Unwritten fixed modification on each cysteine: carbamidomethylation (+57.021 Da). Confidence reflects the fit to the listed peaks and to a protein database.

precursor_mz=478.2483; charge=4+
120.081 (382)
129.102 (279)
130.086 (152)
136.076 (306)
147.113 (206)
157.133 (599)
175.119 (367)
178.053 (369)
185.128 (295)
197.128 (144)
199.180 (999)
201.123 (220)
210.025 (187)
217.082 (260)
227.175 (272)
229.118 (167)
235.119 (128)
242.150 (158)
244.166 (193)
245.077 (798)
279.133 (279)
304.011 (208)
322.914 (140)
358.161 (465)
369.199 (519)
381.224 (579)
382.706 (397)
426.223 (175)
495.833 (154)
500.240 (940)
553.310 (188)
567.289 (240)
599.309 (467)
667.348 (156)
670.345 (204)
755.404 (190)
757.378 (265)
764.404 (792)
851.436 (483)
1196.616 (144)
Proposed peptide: LATGFSHPLTQSAVMGHR, probability 0.99
Modifications: none | Molecular formula: C83H132N26O24S | Theoretical neutral mass: 1908.9629 Da | Precursor error: +0.7 ppm | Explained intensity: 32% | Backbone bonds with an ion: 9 of 17 | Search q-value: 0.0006 | Species: Homo sapiens | Order not fixed by the main ion series: L1-A2, T3-S6, P8-Q11, G16-H17
Assigned peaks: 120.08: Imm-F | 157.13: a2 | 175.12: y1 | 185.13: b2 | 369.20: y3 | 500.24: y4 | 599.31: y5 | 667.35: y12++ | 670.35: y6 | 757.38: y7 | 1196.62: y11
Looks chimeric with: LLDELSPNTAPHK, 3+, precursor 478.93. Ions: 147.11: y1 | 227.18: b2 | 381.22: y3 | 553.31: y5 | 764.40: y7 | 851.44: y8

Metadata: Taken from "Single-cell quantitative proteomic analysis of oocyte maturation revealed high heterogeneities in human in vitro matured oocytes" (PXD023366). The biological source of the sample is Homo sapiens. Experimental condition: material: oocyte (single cell); time: metaphase II; treatment: in vitro maturation. The protein sample was treated with trypsin for digestion. MS instrument: Q Exactive HF | fragmentation: HCD.